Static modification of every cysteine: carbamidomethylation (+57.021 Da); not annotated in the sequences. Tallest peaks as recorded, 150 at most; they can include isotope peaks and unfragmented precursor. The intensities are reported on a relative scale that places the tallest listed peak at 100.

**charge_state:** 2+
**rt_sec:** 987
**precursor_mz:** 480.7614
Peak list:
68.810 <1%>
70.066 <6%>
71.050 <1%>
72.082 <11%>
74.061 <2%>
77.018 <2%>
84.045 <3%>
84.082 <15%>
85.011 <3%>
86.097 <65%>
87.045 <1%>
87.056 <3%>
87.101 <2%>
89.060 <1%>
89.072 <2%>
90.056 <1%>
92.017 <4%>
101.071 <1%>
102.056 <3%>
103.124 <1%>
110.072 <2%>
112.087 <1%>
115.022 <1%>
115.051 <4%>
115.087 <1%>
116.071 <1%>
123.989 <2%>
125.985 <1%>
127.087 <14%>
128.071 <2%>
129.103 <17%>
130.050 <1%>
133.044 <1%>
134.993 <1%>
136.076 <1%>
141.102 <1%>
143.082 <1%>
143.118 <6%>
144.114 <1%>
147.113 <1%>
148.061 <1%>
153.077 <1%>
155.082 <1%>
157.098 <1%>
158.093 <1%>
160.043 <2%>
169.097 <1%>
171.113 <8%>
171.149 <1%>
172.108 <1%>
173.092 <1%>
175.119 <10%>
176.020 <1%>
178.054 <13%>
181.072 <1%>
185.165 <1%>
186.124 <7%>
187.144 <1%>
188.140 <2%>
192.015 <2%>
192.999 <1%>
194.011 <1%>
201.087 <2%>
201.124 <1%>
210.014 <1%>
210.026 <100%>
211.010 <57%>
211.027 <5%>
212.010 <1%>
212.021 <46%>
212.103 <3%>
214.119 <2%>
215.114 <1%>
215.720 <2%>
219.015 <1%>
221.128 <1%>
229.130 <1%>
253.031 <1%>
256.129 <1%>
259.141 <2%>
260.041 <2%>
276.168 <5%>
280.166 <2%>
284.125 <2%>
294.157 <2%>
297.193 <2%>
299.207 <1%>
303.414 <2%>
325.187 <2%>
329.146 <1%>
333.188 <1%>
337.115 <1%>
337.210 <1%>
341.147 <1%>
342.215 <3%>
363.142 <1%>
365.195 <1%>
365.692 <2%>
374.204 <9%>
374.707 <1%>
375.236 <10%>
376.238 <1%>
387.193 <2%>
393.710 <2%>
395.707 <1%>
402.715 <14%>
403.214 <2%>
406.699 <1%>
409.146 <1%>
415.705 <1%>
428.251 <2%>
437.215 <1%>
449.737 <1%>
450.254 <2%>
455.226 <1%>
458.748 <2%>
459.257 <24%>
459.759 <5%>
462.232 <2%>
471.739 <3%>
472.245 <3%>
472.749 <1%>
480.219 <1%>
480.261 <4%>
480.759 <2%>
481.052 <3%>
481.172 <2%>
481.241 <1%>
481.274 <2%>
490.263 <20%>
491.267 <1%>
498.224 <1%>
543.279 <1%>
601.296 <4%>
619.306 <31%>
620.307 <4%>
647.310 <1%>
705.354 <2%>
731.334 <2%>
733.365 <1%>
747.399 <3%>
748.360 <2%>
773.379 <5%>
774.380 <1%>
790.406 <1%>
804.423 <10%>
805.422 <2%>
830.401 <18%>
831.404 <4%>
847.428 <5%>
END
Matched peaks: 175.119 -> y1 | 276.168 -> y2 | 375.236 -> y3 | 490.263 -> y4 | 619.306 -> y5 | 747.399 -> y6 | 374.204 -> y6^2+ | 804.423 -> y7 | 402.715 -> y7^2+ | 157.098 -> b1 | 214.119 -> b2 | 342.215 -> b3 | 158.093 -> y1-17 | 259.141 -> y2-17 | 601.296 -> y5-18 | 365.195 -> y6-18^2+ | 365.692 -> y6-17^2+ | 325.187 -> b3-17 | 129.103 -> a1 | 186.124 -> a2 | 472.245 -> parent-17^2+ | 480.759 -> parent^2+ | 72.082 -> imm V | 74.061 -> imm T | 84.045 -> imm E-18 | 84.082 -> imm K-17 | 86.097 -> imm L/I | 102.056 -> imm E | 112.087 -> imm R-17 | 87.101 -> imm L/I isotope | 374.707 -> y6^2+ isotope | 376.238 -> y3 isotope | 403.214 -> y7^2+ isotope | 472.749 -> parent-17^2+ isotope | 491.267 -> y4 isotope | 620.307 -> y5 isotope | 805.422 -> y7 isotope
Sequence: [+43.0058]-LGKEDVTR
Probability correct: 55%
Also possible: LGK[+43.0058]EDVTR (prob. 30%)
These differ only in where the modification sits.
Source protein: DNA-directed RNA polymerase subunit beta (rpoB, A0A0S4KTQ2) | Protein positions: 853-860

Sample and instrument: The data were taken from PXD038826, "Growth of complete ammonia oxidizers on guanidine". The biological source of the sample is Candidatus Nitrospira inopinata. Protease used: trypsin. Tandem mass spectra were obtained on Q Exactive HF by means of HCD fragmentation.